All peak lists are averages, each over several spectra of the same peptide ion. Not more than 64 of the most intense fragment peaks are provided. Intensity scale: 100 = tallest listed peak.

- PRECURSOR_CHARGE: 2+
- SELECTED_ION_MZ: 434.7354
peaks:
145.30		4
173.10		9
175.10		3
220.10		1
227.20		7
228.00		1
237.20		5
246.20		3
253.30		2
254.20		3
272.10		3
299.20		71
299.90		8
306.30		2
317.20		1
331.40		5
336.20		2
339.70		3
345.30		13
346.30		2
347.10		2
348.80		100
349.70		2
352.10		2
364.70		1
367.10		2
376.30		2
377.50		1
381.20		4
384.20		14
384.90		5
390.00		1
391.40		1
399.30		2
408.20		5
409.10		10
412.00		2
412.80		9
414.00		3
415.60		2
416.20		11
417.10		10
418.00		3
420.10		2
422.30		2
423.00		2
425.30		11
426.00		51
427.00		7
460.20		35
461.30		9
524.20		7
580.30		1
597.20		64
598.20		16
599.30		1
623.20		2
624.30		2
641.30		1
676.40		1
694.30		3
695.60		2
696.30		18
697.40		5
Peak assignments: 173.10 [b2], 175.10 [y1], 246.20 [y2], 254.20 [b3-H2O], 272.10 [b3], 299.20 [y5(2+)], 345.30 [y3], 348.80 [y6(2+)], 381.20 [a4], 384.20 [y7(2+)], 409.10 [b4], 426.00 [parent-H2O(2+)], 460.20 [y4], 461.30 [y4 M+1], 524.20 [b5], 597.20 [y5], 598.20 [y5 M+1], 694.30 [b7], 696.30 [y6], 697.40 [y6 M+1]
Best hit: TAVHDVAR [99%]
PTMs: none
Explained intensity: 75%
Cleavages seen: 7 of 7

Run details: In terms of species, the sample is from Escherichia coli. The peptide ions were fragmented by CID. The fragment scans are low resolution (about ±0.5 m/z).